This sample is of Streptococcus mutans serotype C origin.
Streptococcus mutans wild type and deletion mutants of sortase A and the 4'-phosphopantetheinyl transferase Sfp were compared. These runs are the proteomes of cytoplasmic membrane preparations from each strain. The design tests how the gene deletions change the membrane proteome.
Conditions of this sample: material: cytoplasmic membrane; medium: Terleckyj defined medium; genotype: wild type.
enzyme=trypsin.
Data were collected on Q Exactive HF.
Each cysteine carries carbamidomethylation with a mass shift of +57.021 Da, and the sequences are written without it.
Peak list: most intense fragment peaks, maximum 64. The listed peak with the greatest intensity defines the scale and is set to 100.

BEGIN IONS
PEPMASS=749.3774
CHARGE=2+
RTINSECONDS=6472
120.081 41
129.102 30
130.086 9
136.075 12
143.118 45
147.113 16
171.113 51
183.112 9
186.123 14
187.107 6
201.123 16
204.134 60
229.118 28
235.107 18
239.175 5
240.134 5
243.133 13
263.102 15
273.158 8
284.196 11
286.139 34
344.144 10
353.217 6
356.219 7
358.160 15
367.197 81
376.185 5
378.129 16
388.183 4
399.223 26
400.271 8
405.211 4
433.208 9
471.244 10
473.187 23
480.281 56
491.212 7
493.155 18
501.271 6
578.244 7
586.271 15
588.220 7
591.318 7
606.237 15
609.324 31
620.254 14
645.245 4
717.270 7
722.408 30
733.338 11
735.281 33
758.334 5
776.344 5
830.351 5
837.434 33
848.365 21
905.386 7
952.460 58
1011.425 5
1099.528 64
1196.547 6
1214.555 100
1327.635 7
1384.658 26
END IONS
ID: LGIDFDDLELYGK (near certain, 99%)
Precursor error: +0.2 ppm | Cleavages seen: 12 of 12 | Observed mass: 1496.740 Da | Order not shown by the fragments: none
What each peak is: 1214.555 y10, 367.197 y3, 1099.528 y9, 204.134 y2, 952.460 y8, 480.281 y4, 171.113 b2, 143.118 a2, 120.081 imm F, 286.139 internal GID, 837.434 y7, 609.324 y5, 722.408 y6, 129.102 y1-H2O, 229.118 internal ID, 399.223 b4, 1384.658 y12, 473.187 internal DDLE, 235.107 internal DF-CO, 493.155 internal DFDD, 378.129 internal DFD, 147.113 y1, 201.123 internal ID-CO, 358.160 internal DLE, 263.102 internal DF, 186.123 y2-H2O, 243.133 internal LE, 136.075 imm Y, 284.196 b3, 344.144 internal DDL, 471.244 internal DLEL, 433.208 internal GIDF, 130.086 y1-NH3, 491.212 internal IDFD, 356.219 internal LEL, 1327.635 y11, 591.318 y5-H2O, 187.107 y2-NH3, 1196.547 y10-H2O, 758.334 b7-H2O, 776.344 b7, 376.185 internal IDF